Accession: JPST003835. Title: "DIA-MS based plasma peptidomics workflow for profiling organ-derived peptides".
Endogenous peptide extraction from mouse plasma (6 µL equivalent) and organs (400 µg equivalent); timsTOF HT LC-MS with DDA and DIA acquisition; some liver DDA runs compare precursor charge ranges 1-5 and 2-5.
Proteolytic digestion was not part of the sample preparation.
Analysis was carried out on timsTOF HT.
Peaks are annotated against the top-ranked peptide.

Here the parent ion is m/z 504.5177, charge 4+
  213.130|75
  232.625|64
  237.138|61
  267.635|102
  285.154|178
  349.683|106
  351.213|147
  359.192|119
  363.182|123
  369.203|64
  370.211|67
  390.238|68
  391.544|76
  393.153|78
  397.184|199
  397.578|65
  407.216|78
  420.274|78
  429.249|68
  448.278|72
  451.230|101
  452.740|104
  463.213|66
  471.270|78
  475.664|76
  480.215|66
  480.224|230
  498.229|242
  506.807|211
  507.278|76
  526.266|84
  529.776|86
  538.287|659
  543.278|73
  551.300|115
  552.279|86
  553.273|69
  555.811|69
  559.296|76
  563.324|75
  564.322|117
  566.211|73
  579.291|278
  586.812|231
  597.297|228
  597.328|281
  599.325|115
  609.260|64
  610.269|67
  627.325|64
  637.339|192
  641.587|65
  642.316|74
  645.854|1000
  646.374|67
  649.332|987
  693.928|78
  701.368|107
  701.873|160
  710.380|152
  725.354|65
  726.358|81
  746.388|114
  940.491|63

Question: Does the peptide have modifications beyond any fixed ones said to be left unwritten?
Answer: None.

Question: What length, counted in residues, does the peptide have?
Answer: 18 residues.

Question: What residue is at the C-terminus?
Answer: Tyrosine, Y.

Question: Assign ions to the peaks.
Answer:
  552.279 y4
  649.332 y5
  746.388 y6
  940.491 y8
  597.328 y10²⁺
  645.854 y11²⁺
  397.184 b4
  498.229 b5
  597.297 b6
  725.354 b7
  363.182 b7²⁺
  538.287 b10²⁺
  359.192 b10³⁺
  586.812 b11²⁺
  391.544 b11³⁺
  267.635 y4-H2O²⁺
  637.339 y11-NH3²⁺
  701.368 y12-NH3²⁺
  480.224 b5-H2O
  579.291 b6-H2O
  451.230 b9-H2O²⁺
  529.776 b10-NH3²⁺
  351.213 PPR internal
  701.873 y12-NH3²⁺+i

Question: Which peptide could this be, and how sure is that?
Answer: ATHSTVQPPRPPPPVRDY (0.99)

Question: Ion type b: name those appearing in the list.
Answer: b4, b5, b6, b7, b10 and b11.

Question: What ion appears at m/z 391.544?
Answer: m/z 391.544 is due to b11³⁺, that is, the first 11 residues (ATHSTVQPPRP), charge 3+.

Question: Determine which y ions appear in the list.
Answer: y4, y5, y6, y8, y10 and y11.

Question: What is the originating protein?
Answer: Vesicular glutamate transporter 1 (Slc17a7, Q3TXX4), residues 543 to 560.